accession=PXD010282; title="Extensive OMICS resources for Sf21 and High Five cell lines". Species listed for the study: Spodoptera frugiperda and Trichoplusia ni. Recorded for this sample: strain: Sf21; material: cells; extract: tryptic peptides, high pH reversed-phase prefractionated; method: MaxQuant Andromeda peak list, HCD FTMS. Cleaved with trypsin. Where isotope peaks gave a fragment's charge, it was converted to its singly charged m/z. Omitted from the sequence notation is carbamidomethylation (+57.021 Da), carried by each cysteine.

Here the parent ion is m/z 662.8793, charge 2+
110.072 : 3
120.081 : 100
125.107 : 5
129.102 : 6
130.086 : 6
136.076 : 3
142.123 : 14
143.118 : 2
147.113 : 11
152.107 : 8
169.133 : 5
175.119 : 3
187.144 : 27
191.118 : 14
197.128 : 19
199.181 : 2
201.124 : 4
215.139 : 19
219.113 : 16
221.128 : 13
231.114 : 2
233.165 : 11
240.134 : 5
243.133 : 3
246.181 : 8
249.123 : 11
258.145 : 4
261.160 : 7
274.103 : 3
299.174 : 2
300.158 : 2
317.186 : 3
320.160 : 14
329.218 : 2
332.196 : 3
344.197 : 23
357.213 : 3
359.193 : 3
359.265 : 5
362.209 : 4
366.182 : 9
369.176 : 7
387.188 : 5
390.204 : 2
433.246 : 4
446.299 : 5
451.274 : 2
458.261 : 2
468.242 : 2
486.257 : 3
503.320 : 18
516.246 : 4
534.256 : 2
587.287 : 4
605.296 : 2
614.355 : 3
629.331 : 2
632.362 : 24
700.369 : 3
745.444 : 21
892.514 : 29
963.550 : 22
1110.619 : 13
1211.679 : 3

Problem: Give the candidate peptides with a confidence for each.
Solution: LTFAFIEGSLVK 99%

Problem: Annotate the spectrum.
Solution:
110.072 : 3 ?
120.081 : 100 imm(F)
125.107 : 5 ?
129.102 : 6 y1-H2O
130.086 : 6 y1-NH3
136.076 : 3 ?
142.123 : 14 ?
143.118 : 2 ?
147.113 : 11 y1
152.107 : 8 ?
169.133 : 5 ?
175.119 : 3 ?
187.144 : 27 a2
191.118 : 14 FA-CO internal
197.128 : 19 b2-H2O
199.181 : 2 ?
201.124 : 4 SL internal
215.139 : 19 b2
219.113 : 16 FA internal
221.128 : 13 TF-CO internal
231.114 : 2 TF-H2O internal
233.165 : 11 FI-CO internal
240.134 : 5 GSL-H2O internal
243.133 : 3 IE internal
246.181 : 8 y2
249.123 : 11 TF internal
258.145 : 4 GSL internal
261.160 : 7 FI internal
274.103 : 3 EGS internal
299.174 : 2 ?
300.158 : 2 IEG internal
317.186 : 3 ?
320.160 : 14 TFA internal
329.218 : 2 ?
332.196 : 3 AFI internal
344.197 : 23 b3-H2O
357.213 : 3 GSLV internal
359.193 : 3 ?
359.265 : 5 y3
362.209 : 4 b3
366.182 : 9 FAF internal
369.176 : 7 ?
387.188 : 5 IEGS internal
390.204 : 2 FIE internal
433.246 : 4 b4
446.299 : 5 y4
451.274 : 2 ?
458.261 : 2 ?
468.242 : 2 ?
486.257 : 3 ?
503.320 : 18 y5
516.246 : 4 ?
534.256 : 2 ?
587.287 : 4 ?
605.296 : 2 ?
614.355 : 3 y6-H2O
629.331 : 2 ?
632.362 : 24 y6
700.369 : 3 ?
745.444 : 21 y7
892.514 : 29 y8
963.550 : 22 y9
1110.619 : 13 y10
1211.679 : 3 y11